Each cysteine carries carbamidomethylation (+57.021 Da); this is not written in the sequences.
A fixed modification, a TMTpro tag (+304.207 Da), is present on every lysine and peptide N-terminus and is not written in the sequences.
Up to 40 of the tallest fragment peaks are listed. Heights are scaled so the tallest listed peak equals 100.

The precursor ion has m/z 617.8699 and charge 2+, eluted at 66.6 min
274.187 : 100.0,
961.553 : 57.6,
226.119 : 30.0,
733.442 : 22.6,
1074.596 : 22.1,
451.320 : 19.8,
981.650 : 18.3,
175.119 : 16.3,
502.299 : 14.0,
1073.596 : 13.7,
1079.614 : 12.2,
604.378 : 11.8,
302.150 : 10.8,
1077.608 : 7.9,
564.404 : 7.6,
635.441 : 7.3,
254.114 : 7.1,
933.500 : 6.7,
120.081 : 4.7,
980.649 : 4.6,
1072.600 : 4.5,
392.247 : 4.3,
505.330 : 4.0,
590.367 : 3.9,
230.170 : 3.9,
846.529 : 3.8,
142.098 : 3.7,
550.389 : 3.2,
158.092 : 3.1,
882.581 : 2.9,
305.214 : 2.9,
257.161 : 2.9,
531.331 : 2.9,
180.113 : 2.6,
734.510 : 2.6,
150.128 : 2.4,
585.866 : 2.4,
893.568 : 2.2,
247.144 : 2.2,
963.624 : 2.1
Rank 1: SLLDLDVR
Confidence: 99%
Modifications: only the fixed ones; Molecular formula: C48[13C]7H96N12[15N]2O17; Theoretical neutral mass: 1233.7253 Da; Error: -0.1 ppm; From protein: Serine/threonine-protein phosphatase 6 regulatory ankyrin repeat subunit A (Ankrd28, Q505D1); Position in protein: 572-579; Protein's organism: Mus musculus
Explained peaks: 158.092: y1-NH3, 175.119: y1, 257.161: y2-NH3, 274.187: y2, 305.214: whole tag, 392.247: b1, 502.299: y4, 505.330: b2, 733.442: b4, 846.529: b5, 961.553: b6

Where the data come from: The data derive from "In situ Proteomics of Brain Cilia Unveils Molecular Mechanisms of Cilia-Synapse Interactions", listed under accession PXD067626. Organism of origin: Mus musculus. enzyme=trypsin. Fragmentation was done with HCD.